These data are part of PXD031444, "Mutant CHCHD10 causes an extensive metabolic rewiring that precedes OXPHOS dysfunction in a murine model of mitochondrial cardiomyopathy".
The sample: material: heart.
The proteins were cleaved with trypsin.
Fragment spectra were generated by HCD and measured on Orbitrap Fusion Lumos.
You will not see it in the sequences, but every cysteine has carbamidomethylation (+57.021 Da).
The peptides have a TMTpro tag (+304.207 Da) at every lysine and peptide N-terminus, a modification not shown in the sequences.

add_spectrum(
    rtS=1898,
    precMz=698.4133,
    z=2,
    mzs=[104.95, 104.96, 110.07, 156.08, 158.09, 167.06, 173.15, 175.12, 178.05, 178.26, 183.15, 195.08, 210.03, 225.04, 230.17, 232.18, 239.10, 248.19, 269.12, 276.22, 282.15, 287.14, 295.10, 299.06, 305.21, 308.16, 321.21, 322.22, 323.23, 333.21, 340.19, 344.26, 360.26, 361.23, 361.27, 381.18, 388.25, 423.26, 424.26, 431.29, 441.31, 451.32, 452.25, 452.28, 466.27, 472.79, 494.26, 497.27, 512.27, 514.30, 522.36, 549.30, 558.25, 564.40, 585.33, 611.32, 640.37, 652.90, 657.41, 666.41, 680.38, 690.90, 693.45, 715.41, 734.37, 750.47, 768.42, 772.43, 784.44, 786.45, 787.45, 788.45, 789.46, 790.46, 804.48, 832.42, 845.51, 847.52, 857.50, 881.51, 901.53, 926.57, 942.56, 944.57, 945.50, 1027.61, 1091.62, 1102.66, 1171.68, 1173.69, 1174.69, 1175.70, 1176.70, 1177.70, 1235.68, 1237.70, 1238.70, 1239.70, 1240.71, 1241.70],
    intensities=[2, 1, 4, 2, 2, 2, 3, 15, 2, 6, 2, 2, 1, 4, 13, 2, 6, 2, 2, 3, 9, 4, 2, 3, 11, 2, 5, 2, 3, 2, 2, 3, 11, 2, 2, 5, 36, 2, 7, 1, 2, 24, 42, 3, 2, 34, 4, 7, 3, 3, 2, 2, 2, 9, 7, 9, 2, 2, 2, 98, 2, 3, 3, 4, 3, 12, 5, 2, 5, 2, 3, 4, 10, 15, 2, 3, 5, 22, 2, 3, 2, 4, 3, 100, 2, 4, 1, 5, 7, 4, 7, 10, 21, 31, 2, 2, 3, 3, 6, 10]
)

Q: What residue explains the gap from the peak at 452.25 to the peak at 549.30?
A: Peak-to-peak difference 97.05; matches proline (P), residue mass 97.05.

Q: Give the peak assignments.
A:
m/z 451.32: y1
m/z 564.40: y2
m/z 693.45: y3
m/z 750.47: y4
m/z 847.52: y5
m/z 424.26: y5²⁺
m/z 944.57: y6
m/z 472.79: y6²⁺
m/z 452.25: b1
m/z 549.30: b2
m/z 832.42: b5
m/z 945.50: b6
m/z 926.57: y6-H2O
m/z 768.42: b5-CH4SO
m/z 881.51: b6-CH4SO
m/z 666.41: parent-CH4SO²⁺
m/z 381.18: internal-PPGE
m/z 494.26: internal-PPGEI
m/z 305.21: intact tag

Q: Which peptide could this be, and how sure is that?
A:
1. M(ox)PPGEIK, almost certain, 99%